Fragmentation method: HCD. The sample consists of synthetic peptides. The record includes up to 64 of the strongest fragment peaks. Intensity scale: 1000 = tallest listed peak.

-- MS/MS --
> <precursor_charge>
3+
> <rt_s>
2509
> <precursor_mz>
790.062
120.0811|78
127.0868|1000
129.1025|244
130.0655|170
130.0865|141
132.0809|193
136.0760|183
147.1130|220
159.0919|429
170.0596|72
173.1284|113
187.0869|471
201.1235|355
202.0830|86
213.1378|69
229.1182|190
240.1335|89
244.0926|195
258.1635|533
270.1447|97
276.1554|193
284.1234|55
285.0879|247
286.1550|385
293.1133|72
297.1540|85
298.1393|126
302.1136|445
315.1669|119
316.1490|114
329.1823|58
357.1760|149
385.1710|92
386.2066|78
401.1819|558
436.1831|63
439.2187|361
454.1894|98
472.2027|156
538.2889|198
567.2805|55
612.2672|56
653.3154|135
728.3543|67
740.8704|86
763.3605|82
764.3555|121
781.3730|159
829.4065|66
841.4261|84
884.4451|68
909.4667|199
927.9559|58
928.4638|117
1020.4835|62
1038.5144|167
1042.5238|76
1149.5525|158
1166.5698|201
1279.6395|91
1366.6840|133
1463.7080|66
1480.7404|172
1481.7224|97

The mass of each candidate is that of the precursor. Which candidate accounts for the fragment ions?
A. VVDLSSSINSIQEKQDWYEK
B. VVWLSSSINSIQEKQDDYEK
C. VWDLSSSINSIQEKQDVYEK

Result: C, VWDLSSSINSIQEKQDVYEK. Matched b and y fragment ions: 6 for A, 3 for B and 16 for C.

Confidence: 0.99
Fragment ions:
ion	m/z
y1-H2O	129.10
y2-NH3^2	130.07
y1-NH3	130.09
imm. Y	136.08
y1	147.11
imm. W	159.09
internal-LS-CO	173.13
internal-LS	201.12
internal-NS	202.08
internal-DL	229.12
internal-QD	244.09
a2	258.16
y2	276.16
b2	286.16
internal-YE	293.11
internal-SIN-H2O	297.15
internal-DLS-H2O	298.14
internal-WD	302.11
internal-SIN	315.17
internal-DLS	316.15
internal-SIQ	329.18
internal-QEK	386.21
b3	401.18
y3	439.22
y4	538.29
y5	653.32
y12^2	740.87
y6-H2O	763.36
y6	781.37
y15^2	884.45
y7	909.47
y16^2	927.96
y16^2 M+1	928.46
y8	1038.51
y9-NH3	1149.55
y9	1166.57
y11	1366.68
y12-NH3	1463.71
y12	1480.74